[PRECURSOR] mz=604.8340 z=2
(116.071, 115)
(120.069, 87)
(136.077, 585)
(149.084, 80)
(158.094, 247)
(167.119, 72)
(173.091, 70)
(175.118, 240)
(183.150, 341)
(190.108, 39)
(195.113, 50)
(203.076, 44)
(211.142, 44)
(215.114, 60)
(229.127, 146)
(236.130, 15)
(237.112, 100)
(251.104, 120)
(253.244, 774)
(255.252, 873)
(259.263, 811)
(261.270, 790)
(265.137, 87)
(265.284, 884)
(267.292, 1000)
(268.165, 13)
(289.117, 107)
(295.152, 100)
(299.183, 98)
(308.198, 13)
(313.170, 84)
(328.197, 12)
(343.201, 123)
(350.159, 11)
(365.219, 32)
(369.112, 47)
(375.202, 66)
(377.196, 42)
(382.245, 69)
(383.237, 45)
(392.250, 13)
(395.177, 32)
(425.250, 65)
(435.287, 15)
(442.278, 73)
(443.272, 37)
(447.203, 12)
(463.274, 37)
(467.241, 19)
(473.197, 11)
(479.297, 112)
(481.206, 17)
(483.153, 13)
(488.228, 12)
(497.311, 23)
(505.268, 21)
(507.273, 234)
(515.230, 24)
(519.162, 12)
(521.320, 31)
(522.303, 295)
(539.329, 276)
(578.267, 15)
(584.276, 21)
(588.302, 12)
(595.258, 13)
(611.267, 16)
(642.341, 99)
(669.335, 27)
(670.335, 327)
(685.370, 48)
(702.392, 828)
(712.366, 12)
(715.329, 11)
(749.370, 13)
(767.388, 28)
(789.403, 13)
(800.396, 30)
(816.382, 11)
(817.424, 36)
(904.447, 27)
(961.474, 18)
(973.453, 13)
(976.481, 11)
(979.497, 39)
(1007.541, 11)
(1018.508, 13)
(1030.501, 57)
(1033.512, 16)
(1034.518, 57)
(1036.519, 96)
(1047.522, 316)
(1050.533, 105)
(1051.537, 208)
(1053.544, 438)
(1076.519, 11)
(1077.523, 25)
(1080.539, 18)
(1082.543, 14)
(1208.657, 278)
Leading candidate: (+304.21)-SDYPPLGR
Certainty: 98%
Modified residues: a TMTpro tag on the N-terminus
Monoisotopic mass: 1207.6522 Da
Precursor mass error: +1.0 ppm
Cleavages seen: 5 of 7
Observed mass: 1207.653 Da
Explained peaks: 175.118 is y1 | 442.278 is y4 | 539.329 is y5 | 702.392 is y6 | 817.424 is y7 | 392.250 is b1 | 507.273 is b2 | 670.335 is b3 | 767.388 is b4 | 158.094 is y1-NH3 | 215.114 is y2-NH3 | 328.197 is y3-NH3 | 425.250 is y4-NH3 | 522.303 is y5-NH3 | 685.370 is y6-NH3 | 800.396 is y7-NH3 | 642.341 is a3 | 1208.657 is p | 268.165 is internal PLG | 308.198 is internal PPL | 365.219 is internal PPLG | 136.077 is imm Y

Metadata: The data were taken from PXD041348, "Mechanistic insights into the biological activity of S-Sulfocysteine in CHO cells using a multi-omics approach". Taxon: Cricetulus griseus. Recorded for this sample: run type: fraction series; strain: CHO-K1 GS; material: cells; extract: tryptic peptides, high pH reversed-phase fraction; fraction: fraction 2. Proteolysis: trypsin. The data come from timsTOF Pro.